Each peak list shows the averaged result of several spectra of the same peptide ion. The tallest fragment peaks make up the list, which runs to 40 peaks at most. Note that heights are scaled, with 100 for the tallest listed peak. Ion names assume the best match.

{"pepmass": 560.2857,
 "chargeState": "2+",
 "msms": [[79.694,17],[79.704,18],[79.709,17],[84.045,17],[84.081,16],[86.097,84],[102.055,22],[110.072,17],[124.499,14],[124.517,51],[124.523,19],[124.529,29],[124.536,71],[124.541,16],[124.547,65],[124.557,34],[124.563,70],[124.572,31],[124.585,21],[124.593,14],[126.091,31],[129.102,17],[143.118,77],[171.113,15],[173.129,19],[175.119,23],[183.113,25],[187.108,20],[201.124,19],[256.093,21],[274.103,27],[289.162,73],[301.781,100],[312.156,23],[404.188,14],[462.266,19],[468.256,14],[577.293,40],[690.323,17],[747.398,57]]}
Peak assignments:
86.097,immonium L/I
126.091,immonium K(ac)-NH3
143.118,immonium K(ac)
175.119,y1
256.093,b3-H2O
274.103,b3
462.266,y4
577.293,y5
747.398,y6
Suggested sequence: ASDVK[+42.0106]DSSLR [very strong, 99%]
Calculated mass: 1118.5568 Da
Cleavages seen: 5 of 9

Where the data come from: The sample comes from Escherichia coli. For these spectra the fragmentation method was HCD.